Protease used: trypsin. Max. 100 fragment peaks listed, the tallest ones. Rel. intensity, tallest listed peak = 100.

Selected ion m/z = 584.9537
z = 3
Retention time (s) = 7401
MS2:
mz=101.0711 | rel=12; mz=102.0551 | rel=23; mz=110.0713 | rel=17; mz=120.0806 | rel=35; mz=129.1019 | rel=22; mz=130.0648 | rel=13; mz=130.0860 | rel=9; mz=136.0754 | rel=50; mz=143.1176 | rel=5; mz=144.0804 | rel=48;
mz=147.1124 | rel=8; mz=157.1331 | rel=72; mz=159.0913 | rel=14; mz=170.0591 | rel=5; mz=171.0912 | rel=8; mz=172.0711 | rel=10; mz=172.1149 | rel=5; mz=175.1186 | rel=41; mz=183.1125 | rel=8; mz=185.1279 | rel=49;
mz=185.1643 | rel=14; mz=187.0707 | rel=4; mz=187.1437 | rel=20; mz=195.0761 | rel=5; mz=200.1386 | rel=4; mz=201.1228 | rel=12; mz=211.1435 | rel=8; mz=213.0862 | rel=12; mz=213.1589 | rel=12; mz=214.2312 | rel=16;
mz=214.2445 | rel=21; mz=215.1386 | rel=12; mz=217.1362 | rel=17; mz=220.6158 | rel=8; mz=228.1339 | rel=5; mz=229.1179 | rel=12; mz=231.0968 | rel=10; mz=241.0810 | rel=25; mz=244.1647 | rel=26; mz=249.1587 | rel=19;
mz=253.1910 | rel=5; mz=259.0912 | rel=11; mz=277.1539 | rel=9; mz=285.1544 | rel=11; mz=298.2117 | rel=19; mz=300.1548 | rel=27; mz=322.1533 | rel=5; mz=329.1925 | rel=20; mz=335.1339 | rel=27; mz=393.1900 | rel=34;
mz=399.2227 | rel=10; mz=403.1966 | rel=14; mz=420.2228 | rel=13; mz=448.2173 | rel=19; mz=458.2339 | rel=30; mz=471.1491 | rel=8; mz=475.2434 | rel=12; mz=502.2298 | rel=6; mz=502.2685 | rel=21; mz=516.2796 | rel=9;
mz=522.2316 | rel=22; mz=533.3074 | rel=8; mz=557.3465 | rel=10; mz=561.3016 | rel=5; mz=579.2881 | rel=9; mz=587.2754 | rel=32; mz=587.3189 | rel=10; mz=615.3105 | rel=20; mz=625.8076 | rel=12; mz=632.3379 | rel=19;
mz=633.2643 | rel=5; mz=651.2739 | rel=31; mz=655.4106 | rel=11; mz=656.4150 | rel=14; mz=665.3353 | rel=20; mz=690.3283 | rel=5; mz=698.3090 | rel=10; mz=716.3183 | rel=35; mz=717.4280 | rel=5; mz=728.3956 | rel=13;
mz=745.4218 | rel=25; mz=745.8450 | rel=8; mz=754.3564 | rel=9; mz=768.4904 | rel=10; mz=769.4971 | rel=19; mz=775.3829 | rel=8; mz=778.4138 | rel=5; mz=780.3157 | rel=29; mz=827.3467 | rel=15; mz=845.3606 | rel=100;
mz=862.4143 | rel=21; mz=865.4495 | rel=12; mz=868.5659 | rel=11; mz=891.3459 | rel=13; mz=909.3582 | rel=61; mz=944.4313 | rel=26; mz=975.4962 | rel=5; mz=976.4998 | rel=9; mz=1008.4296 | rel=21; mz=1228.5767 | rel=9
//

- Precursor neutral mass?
  1751.839 Da = 3 × (m/z − 1.00728).

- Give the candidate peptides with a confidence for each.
  ALLYGNIVEEEEAM[Oxidation]R
Reliability: almost certain, 99%
Could also be: -

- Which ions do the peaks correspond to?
  845.3606 -> y7-CH4SO, 157.1331 -> a2, 909.3582 -> y7, 136.0754 -> Imm-Y, 185.1279 -> b2, 175.1186 -> y1, 716.3183 -> y6-CH4SO, 393.1900 -> y3, 587.2754 -> y5-CH4SO, 651.2739 -> y5, 458.2339 -> y4-CH4SO, 780.3157 -> y6, 335.1339 -> internal-YGN, 944.4313 -> y8-CH4SO, 745.4218 -> b7, 102.0551 -> Imm-E, 522.2316 -> y4, 1008.4296 -> y8, 329.1925 -> y3-CH4SO, 615.3105 -> b6-NH3, 632.3379 -> b6, 298.2117 -> b3, 448.2173 -> internal-LYGN, 728.3956 -> b7-NH3, 891.3459 -> y7-H2O, 285.1544 -> internal-GNI, 1228.5767 -> y11-CH4SO, 322.1533 -> y2, 717.4280 -> a7, 633.2643 -> y5-H2O
Another precursor seems to contribute: ADIVIVGVGVPK (2+, m/z 583.86): 147.1124 -> y1, 187.0707 -> b2, 244.1647 -> y2, 300.1548 -> b3, 399.2227 -> b4, 655.4106 -> y7, 768.4904 -> y8